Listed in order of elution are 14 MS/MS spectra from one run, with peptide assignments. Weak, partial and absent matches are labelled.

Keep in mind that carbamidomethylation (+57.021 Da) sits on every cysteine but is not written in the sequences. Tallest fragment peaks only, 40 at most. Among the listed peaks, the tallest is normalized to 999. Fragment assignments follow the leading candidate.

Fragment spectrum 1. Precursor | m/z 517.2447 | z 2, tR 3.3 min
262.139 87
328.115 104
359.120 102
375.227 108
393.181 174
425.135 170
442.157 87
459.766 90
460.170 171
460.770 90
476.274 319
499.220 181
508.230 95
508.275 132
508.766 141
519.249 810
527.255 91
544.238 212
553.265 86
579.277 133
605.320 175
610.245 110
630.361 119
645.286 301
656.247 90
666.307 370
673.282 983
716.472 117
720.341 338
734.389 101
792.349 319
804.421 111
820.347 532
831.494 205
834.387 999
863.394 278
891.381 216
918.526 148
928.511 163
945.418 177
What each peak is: {"y2 +DK": 262.139, "y3 +L": 375.227, "y4 +T": 476.274, "y5 +E": 605.320, "y6 +D": 720.341, "y7 +N": 834.387, "y8-NH3": 945.418, "parent-H2O++": 508.230, "internal-NDE": 359.120, "internal-NDET": 460.170}
Call: AQNDETLDK, firm, 98%
Formula: C41H68N12O19

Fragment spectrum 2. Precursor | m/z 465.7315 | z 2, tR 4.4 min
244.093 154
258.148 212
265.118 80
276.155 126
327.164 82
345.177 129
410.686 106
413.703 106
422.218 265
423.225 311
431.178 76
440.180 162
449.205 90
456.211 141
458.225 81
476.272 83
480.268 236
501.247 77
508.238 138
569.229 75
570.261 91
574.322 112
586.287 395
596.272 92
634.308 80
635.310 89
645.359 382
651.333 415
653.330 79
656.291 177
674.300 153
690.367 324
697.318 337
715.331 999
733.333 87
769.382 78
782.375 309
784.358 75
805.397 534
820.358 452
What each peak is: {"y2 +EK": 276.155, "y3 +F": 423.225, "y4 +Y": 586.287, "y5 +E": 715.331, "y6++ +K": 422.218, "b3 +SKE": 345.177, "b4 +Y": 508.238, "b6 +FE": 784.358, "y2-H2O": 258.148, "y5-H2O": 697.318, "y6-NH3++": 413.703, "b3-H2O": 327.164, "internal-EYF": 440.180, "internal-EYFE": 569.229}
Call: SKEYFEK, good, 95%
Formula: C43H63N9O14

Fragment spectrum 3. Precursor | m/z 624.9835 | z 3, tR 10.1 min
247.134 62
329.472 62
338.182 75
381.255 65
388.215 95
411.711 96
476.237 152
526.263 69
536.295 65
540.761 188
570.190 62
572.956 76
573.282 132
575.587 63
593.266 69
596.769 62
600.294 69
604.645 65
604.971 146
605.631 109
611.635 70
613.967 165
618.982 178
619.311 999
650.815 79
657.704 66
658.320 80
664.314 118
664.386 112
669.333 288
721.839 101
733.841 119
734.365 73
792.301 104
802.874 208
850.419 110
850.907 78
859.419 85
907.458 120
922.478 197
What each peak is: no ion series assigned
Call: no peptide assigned

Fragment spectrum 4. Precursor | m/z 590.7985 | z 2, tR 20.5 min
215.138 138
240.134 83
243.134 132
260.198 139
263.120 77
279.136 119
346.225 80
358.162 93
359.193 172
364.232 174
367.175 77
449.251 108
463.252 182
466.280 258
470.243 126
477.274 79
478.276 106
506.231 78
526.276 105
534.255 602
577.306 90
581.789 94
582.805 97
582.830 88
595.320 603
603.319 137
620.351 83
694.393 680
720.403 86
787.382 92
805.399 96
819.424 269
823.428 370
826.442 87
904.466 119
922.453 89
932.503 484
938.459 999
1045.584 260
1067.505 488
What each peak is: {"y3 +KYR": 466.280, "y4 +E": 595.320, "y5 +V": 694.393, "y6 +E": 823.428, "y7 +D": 938.459, "y8 +E": 1067.505, "y8++": 534.255, "b2 +LE": 243.134, "b3 +D": 358.162, "y3-NH3": 449.251, "y4-H2O": 577.306, "a2": 215.138, "parent-H2O++": 581.789}
Call: LEDEVEKYR, good, 95%
Formula: C51H81N13O19

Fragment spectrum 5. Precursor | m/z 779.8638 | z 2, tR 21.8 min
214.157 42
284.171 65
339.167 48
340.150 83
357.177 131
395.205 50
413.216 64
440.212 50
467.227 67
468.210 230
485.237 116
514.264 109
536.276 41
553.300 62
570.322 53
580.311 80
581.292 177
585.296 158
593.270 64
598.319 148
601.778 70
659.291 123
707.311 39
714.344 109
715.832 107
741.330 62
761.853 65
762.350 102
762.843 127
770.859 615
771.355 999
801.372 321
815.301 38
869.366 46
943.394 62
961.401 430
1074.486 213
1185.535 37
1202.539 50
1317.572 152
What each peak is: no ion series assigned
Call: no peptide assigned

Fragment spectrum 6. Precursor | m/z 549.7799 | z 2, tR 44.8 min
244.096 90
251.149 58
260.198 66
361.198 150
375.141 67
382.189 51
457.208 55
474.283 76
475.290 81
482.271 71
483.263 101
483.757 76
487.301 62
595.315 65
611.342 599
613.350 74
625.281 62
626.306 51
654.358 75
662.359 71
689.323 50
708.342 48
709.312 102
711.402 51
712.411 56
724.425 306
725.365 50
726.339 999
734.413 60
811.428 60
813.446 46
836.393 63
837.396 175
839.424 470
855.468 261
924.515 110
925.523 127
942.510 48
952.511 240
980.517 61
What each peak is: {"y2 +WR": 361.198, "y3 +I": 474.283, "y4 +H": 611.342, "y5 +I": 724.425, "y6 +M": 855.468, "b2 +DQ": 244.096, "b5 +MIH": 625.281, "y7-NH3++": 483.757, "internal-MIH": 382.189}
Call: DQMIHIWR, good, 90%
Formula: C49H75N15O12S

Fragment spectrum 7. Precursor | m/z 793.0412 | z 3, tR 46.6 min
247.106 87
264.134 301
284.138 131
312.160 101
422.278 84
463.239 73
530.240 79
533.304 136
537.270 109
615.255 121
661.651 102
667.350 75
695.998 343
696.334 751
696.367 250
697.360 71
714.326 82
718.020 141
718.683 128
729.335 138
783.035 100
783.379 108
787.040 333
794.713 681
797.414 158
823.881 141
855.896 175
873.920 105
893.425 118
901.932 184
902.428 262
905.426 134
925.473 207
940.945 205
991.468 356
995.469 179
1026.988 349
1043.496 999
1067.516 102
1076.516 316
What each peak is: {"y3 +FKK": 422.278, "y13++": 823.881, "y15++ +GV": 901.932, "y17++ +PW": 1043.496, "y17+++": 695.998, "y8-H2O++": 530.240, "y15-NH3++": 893.425, "b5-NH3": 615.255, "b6-NH3": 714.326, "a2": 264.134, "parent-H2O+++": 787.040, "y17+++ M+1": 696.334, "y15++ M+1": 902.428}
Call: QYPWGVVQVENENHCDFKK, tentative, 60%

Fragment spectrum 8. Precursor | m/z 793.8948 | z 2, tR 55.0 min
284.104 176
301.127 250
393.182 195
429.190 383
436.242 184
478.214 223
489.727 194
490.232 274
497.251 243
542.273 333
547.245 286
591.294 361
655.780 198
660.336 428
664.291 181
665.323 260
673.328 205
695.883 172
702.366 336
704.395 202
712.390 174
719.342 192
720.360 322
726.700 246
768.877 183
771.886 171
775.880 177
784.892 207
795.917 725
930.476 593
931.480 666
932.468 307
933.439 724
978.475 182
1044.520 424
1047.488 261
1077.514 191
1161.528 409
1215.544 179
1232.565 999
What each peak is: no ion series assigned
Call: none found
Seems to contain ions of: WNQINPELIEDKS, 2+, precursor 793.40. Ions: b3 429.190, y4 478.214, b4 542.273, y5 591.294, y8 930.476, y9 1044.520

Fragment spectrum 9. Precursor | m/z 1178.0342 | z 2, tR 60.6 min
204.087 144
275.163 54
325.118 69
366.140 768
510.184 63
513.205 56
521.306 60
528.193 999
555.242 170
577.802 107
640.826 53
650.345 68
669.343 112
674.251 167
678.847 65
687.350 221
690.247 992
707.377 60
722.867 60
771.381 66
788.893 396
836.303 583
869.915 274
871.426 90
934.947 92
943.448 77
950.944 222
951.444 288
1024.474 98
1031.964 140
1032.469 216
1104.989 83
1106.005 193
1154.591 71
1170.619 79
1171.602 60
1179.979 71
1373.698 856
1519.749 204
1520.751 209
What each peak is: no ion series assigned
Call: unidentified

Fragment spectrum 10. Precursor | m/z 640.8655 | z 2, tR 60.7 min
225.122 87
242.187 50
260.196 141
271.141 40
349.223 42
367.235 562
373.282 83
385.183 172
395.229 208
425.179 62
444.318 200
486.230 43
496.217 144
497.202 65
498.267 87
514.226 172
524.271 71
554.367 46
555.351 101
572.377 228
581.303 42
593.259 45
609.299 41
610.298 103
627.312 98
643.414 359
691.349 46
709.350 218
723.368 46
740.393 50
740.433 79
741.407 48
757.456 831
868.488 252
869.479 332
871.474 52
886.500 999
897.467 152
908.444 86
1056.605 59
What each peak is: {"y2 +LK": 260.196, "y3 +I": 373.282, "y4 +A": 444.318, "y5 +Q": 572.377, "b9": 908.444, "y2-H2O": 242.187, "y5-NH3": 555.351, "b7-H2O": 691.349}
Call: ATHQSALQAILK, fair, 70%

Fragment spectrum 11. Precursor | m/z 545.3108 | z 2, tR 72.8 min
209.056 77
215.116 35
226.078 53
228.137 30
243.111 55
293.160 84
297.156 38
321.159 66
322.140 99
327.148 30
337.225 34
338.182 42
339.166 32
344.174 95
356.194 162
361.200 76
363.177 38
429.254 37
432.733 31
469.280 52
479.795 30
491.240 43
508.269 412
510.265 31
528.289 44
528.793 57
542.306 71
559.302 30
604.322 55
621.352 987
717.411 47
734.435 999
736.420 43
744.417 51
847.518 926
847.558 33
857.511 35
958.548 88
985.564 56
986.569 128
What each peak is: {"y2 +WR": 361.200, "y3 +F": 508.269, "y4 +L": 621.352, "y5 +I": 734.435, "y6 +L": 847.518, "b2 +NQ": 243.111, "b3 +L": 356.194, "b4 +I": 469.280, "y2-NH3": 344.174, "y3-NH3": 491.240, "y4-NH3": 604.322, "y5-NH3": 717.411, "y7-NH3": 958.548, "b2-NH3": 226.078, "b3-H2O": 338.182, "b3-NH3": 339.166, "a2": 215.116}
Call: NQLILFWR, good, 95%
Formula: C53H80N14O11

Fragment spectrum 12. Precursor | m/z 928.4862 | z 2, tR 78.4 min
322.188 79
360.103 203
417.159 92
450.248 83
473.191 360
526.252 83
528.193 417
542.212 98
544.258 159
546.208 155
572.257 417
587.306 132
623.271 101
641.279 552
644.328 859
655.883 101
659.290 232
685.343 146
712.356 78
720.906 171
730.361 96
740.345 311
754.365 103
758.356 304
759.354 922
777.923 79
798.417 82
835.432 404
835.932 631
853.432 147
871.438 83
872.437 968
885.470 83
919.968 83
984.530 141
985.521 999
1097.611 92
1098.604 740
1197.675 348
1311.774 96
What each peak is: no ion series assigned
Call: no peptide assigned
Seems to contain ions of: SVNDELVLLIDGHQFR, 2+, precursor 927.99. Ions: y2 322.188, y3 450.248, y4 587.306, y5 644.328, y6 759.354, y7 872.437, y8 985.521, y9 1098.604, y10 1197.675

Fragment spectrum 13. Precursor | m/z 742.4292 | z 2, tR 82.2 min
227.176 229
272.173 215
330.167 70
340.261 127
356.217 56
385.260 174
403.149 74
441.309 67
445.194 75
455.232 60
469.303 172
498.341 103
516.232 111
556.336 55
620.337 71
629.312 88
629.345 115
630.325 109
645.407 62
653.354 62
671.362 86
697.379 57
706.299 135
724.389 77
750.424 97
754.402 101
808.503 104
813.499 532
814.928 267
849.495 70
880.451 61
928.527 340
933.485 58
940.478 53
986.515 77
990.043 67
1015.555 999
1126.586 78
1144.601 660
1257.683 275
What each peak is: {"y2 +PR": 272.173, "y3 +L": 385.260, "y4 +L": 498.341, "y5 +F": 645.407, "y7 +AP": 813.499, "y8 +D": 928.527, "b5": 556.336, "b6 +D": 671.362, "b9 +APF": 986.515, "b6-H2O": 653.354, "b7-H2O": 724.389, "internal-LIE": 356.217}
Call: VLIETDAPFLLPR, good, 95%
Formula: C70H114N16O19
Protein: Deoxyribonuclease TATDN1 (XAT740_LOCUS27670, A0A815C400)
Probably mixed in: SYWLKPGTLIEWGNLWHK, 3+, precursor 743.39. Ions: y5 697.379, y6 754.402, b8 933.485, y7 940.478

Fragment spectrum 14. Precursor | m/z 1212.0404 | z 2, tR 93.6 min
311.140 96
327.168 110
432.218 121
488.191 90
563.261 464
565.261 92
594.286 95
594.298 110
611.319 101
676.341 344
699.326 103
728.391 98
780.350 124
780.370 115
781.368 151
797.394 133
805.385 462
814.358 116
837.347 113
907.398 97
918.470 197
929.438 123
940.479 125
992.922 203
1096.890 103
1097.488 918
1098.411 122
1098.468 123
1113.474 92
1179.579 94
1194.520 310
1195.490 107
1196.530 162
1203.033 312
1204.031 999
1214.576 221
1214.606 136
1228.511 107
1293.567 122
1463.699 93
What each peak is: {"y18++": 1097.488, "b3 +QTP": 327.168, "b6 +LGN": 611.319, "b7 +W": 797.394, "b6-NH3": 594.286, "b7-NH3": 780.370, "b10-NH3": 1113.474, "b11-NH3": 1228.511, "parent-H2O++": 1203.033, "internal-PLGNWM": 699.326}
Call: QTPLGNWMDSDEMLEIMEKR, tentative, 55%

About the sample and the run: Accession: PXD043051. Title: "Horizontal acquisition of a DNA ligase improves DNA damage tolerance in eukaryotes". The sample is from Adineta vaga. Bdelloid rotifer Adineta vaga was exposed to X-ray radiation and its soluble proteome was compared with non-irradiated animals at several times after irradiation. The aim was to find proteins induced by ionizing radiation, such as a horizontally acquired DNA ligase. Sample details: material: whole animal soluble protein extract. The protease used was trypsin. The peptides were measured on timsTOF Pro.